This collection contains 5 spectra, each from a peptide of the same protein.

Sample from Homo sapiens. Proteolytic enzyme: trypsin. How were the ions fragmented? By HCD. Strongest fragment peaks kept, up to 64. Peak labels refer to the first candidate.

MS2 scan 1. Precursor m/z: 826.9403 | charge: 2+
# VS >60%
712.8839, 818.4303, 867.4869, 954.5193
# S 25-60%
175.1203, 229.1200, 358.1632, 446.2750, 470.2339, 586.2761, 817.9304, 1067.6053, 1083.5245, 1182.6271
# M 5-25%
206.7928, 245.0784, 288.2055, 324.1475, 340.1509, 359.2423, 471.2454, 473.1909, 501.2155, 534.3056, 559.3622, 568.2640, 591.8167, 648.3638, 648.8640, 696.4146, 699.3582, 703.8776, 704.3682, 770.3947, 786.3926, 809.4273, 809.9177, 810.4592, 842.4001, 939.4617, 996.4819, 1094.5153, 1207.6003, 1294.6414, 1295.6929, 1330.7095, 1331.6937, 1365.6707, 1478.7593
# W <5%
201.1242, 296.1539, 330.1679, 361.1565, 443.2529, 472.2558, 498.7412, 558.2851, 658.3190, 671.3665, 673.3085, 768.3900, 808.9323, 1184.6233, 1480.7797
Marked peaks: {"954.5193": "y9", "867.4869": "y8", "818.4303": "precursor-NH3(2+)", "712.8839": "y13(2+)", "1182.6271": "y11", "358.1632": "b3", "1067.6053": "y10", "817.9304": "precursor-H2O(2+)", "586.2761": "b5", "446.2750": "y4", "175.1203": "y1", "229.1200": "b2", "471.2454": "b4", "696.4146": "y6", "591.8167": "y11(2+)", "559.3622": "y5", "770.3947": "y14(2+)", "648.8640": "y12(2+) 13C", "939.4617": "b9-H2O", "648.3638": "y12(2+)", "534.3056": "y10(2+)", "1207.6003": "b11", "1478.7593": "b14", "473.1909": "internal DELD", "699.3582": "b6", "359.2423": "y3", "288.2055": "y2", "703.8776": "y13-H2O(2+)", "568.2640": "b5-H2O", "1094.5153": "b10", "786.3926": "b7", "1294.6414": "b12", "810.4592": "y7", "704.3682": "y13-NH3(2+)", "1365.6707": "b13", "245.0784": "internal DE", "340.1509": "b3-H2O", "443.2529": "a4", "201.1242": "a2", "671.3665": "a6", "768.3900": "b7-H2O", "330.1679": "a3"}
Proposed sequence: LDELDLSGNHLSAIR
Confidence: firm, 99%

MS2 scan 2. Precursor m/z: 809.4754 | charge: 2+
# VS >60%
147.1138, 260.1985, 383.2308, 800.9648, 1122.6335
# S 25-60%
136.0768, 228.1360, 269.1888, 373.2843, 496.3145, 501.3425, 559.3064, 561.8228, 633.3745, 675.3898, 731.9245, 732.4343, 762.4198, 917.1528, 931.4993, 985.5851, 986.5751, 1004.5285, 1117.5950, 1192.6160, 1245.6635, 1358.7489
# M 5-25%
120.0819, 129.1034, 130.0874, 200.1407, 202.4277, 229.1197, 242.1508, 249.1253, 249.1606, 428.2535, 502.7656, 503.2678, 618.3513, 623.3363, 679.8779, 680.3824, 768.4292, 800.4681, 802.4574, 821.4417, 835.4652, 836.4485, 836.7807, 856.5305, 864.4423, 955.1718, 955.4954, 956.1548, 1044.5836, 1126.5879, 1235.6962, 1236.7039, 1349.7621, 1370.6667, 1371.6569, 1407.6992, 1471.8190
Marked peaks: {"800.9648": "precursor-NH3(2+)", "1122.6335": "y9", "383.2308": "b3", "260.1985": "y2", "147.1138": "y1", "1245.6635": "b10", "985.5851": "y8", "228.1360": "internal LN", "561.8228": "y9(2+)", "675.3898": "y11(2+)", "1004.5285": "b8", "373.2843": "y3", "269.1888": "b2", "633.3745": "b5", "1117.5950": "b9", "762.4198": "b6", "559.3064": "b9(2+)", "496.3145": "b4", "1358.7489": "b11", "731.9245": "y12(2+)", "501.3425": "y4", "800.4681": "precursor-H2O(2+)", "129.1034": "y1-H2O", "856.5305": "y7", "680.3824": "b11(2+) 13C", "1349.7621": "y11", "1471.8190": "b12", "679.8779": "b11(2+)", "623.3363": "b10(2+)", "242.1508": "internal QI", "130.0874": "y1-NH3", "502.7656": "b8(2+)", "200.1407": "internal LN-CO"}
Proposed sequence: (+42.01)-LLNLHENQIQIIK
Confidence: firm, 99%

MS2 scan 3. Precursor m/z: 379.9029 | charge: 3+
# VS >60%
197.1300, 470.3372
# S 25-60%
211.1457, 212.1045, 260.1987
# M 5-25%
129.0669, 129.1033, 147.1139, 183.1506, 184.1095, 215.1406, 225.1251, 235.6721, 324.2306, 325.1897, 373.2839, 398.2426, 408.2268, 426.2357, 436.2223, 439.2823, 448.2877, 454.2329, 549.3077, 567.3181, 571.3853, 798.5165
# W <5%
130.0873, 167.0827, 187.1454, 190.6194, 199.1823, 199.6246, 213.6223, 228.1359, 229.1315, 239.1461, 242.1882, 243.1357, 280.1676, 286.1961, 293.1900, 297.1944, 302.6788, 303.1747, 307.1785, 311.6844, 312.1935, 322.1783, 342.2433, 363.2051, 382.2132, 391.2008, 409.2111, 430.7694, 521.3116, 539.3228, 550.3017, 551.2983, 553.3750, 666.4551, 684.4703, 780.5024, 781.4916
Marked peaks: {"470.3372": "y4", "212.1045": "internal PN", "211.1457": "internal IP", "260.1987": "y2", "325.1897": "internal IPN", "235.6721": "y4(2+)", "215.1406": "a2", "225.1251": "b2-H2O", "567.3181": "b5", "448.2877": "y8(2+)", "426.2357": "a4", "454.2329": "b4", "147.1139": "y1", "324.2306": "internal PLI", "183.1506": "internal IP-CO", "439.2823": "y8-H2O(2+)", "571.3853": "y5", "373.2839": "y3", "436.2223": "b4-H2O", "549.3077": "b5-H2O", "129.1033": "y1-H2O", "184.1095": "internal PN-CO", "798.5165": "y7", "243.1357": "b2", "684.4703": "y6", "242.1882": "y2-H2O", "130.0873": "y1-NH3", "539.3228": "a5", "228.1359": "internal NL", "780.5024": "y7-H2O", "312.1935": "a3", "666.4551": "y6-H2O", "286.1961": "y5(2+)", "781.4916": "y7-NH3", "187.1454": "y3(2+)", "553.3750": "y5-H2O", "322.1783": "b3-H2O"}
Proposed sequence: EIPNLTPLIK
Confidence: firm, 99%

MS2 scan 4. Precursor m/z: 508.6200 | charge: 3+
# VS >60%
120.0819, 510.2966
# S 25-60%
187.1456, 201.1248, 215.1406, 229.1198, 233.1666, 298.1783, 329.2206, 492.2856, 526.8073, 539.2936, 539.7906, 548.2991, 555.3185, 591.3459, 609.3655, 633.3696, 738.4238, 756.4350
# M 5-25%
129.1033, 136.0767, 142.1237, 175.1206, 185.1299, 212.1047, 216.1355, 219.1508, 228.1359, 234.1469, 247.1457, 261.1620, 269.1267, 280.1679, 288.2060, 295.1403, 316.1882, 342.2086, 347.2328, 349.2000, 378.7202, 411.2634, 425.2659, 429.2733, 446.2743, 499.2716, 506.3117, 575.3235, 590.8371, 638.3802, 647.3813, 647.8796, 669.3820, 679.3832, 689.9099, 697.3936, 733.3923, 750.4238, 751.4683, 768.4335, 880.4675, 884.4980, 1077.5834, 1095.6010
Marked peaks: {"120.0819": "imm. F", "510.2966": "y4", "756.4350": "y6", "187.1456": "a2", "609.3655": "y5", "492.2856": "y4-H2O", "215.1406": "b2", "298.1783": "b3-H2O", "201.1248": "internal LS", "548.2991": "y10(2+)", "539.7906": "y10-NH3(2+)", "539.2936": "y10-H2O(2+)", "329.2206": "y3-H2O", "738.4238": "y6-H2O", "136.0767": "imm. Y", "411.2634": "b4-H2O", "697.3936": "b7", "216.1355": "y2-H2O", "219.1508": "internal FV-CO", "212.1047": "internal PN", "269.1267": "internal PNG", "378.7202": "y6(2+)", "429.2733": "b4", "1077.5834": "y10-H2O", "679.3832": "b7-H2O", "347.2328": "y3", "884.4980": "y8", "234.1469": "y2", "247.1457": "internal FV", "316.1882": "b3", "750.4238": "b8-H2O", "1095.6010": "y10", "129.1033": "y1-H2O", "768.4335": "b8"}
Proposed sequence: LTTIPNGAFVYLSK
Confidence: good, 90%

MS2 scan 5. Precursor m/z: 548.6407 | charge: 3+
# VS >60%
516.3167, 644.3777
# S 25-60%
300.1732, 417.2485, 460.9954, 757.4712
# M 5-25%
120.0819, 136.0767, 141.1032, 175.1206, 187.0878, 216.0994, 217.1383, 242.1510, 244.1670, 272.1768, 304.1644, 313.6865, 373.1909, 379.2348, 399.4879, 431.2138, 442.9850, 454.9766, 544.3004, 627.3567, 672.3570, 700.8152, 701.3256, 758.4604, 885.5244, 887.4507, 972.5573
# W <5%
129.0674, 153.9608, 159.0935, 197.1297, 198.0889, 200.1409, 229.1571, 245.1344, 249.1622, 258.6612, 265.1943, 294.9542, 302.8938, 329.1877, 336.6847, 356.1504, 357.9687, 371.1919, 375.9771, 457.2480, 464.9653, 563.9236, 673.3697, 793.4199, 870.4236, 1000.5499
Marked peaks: {"644.3777": "y5", "516.3167": "y4", "300.1732": "b2", "417.2485": "y3", "431.2138": "b3", "887.4507": "b7", "972.5573": "y8", "304.1644": "y2", "272.1768": "a2", "672.3570": "b5", "627.3567": "y5-NH3", "216.0994": "internal QS", "175.1206": "y1", "544.3004": "b4", "242.1510": "internal IQ", "379.2348": "y6(2+)", "313.6865": "y5-H2O(2+)", "885.5244": "y7", "373.1909": "internal MIQ", "217.1383": "internal MI-CO", "870.4236": "b7-NH3", "245.1344": "internal MI", "258.6612": "y4(2+)", "198.0889": "internal QS-H2O", "159.0935": "imm. W"}
Proposed sequence: LWMIQSQIQVIER
Confidence: firm, 99%

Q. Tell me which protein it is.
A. Leucine-rich repeat-containing protein 4C (LRRC4C, Q9HCJ2).

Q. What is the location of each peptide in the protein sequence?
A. LLNLHENQIQIIK (80-92), LTTIPNGAFVYLSK (136-149), EIPNLTPLIK (211-220), LDELDLSGNHLSAIR (221-235), LWMIQSQIQVIER (248-260).

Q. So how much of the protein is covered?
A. The peptides cover 65 of the 640 residues, i.e. 10%.